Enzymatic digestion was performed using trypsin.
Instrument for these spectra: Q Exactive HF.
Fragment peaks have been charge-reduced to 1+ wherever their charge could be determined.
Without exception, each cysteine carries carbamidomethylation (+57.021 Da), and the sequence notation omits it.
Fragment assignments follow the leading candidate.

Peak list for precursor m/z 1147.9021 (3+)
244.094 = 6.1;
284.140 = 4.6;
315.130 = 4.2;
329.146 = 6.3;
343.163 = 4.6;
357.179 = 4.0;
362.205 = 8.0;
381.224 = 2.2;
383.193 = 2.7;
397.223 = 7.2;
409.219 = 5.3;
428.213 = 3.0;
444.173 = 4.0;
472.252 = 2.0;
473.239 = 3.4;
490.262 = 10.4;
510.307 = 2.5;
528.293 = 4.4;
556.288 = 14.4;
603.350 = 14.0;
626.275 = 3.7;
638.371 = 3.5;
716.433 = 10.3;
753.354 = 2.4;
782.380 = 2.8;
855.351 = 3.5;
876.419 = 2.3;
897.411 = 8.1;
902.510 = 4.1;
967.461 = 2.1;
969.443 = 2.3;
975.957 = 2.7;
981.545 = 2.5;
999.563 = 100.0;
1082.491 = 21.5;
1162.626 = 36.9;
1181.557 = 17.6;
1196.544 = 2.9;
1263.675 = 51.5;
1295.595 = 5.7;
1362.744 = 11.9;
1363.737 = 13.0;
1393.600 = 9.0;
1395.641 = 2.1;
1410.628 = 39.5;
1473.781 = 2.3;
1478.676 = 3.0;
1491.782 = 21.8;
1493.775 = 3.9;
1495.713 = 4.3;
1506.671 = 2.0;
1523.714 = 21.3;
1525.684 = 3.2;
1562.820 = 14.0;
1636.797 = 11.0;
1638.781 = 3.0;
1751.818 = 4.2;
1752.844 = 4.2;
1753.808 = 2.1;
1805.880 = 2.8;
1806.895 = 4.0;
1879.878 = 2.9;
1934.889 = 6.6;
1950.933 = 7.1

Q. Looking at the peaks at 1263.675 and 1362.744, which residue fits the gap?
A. The residue matching the gap of 99.069 is valine (V), residue mass 99.068.

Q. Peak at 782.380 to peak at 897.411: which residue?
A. Spacing 115.031 -> aspartate (D), residue mass 115.027.

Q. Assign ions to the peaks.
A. 362.205 = y4 | 490.262 = y5 +Q | 603.350 = y6 +L | 716.433 = y7 +L | 902.510 = y8 +W | 999.563 = y9 +P | 1162.626 = y10 +Y | 1263.675 = y11 +T | 1362.744 = y12 +V | 1491.782 = y13 +E | 1562.820 = y14 +A | 409.219 = b4 | 556.288 = b5 +F | 782.380 = b7 +PE | 897.411 = b8 +D | 1082.491 = b10 +AN | 1181.557 = b11 +V | 1295.595 = b12 +N | 1410.628 = b13 +D | 1523.714 = b14 +I | 1636.797 = b15 +L | 1751.818 = b16 +D | 876.419 = b16++ | 1879.878 = b17 +Q | 1950.933 = b18 +A | 975.957 = b18++ | 472.252 = y5-H2O | 473.239 = y5-NH3 | 981.545 = y9-H2O | 1473.781 = y13-H2O | 1393.600 = b13-NH3 | 1506.671 = b14-NH3 | 753.354 = b14-H2O++ | 967.461 = b18-NH3++ | 381.224 = a4 | 528.293 = a5 | 1495.713 = a14 | 244.094 = internal DQ | 284.140 = internal PW | 315.130 = internal DQA | 329.146 = internal VND | 343.163 = internal NDI | 357.179 = internal LDQ | 397.223 = internal PWL | 428.213 = internal LDQA | 444.173 = internal DQAE | 510.307 = internal PWLL | 626.275 = internal PEDANV | 638.371 = internal PWLLQ | 1363.737 = y12 iso1

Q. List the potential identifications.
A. ASLHFPEDANVNDILDQAEVTYPWLLQSGAK (99%)

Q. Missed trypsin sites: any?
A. No missed sites.

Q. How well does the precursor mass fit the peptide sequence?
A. The m/z calculates to 1147.9036, so the error is -1.3 ppm.

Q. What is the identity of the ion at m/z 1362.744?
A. At m/z 1362.744: y12, corresponding to the last 12 residues (VTYPWLLQSGAK), charge 1+.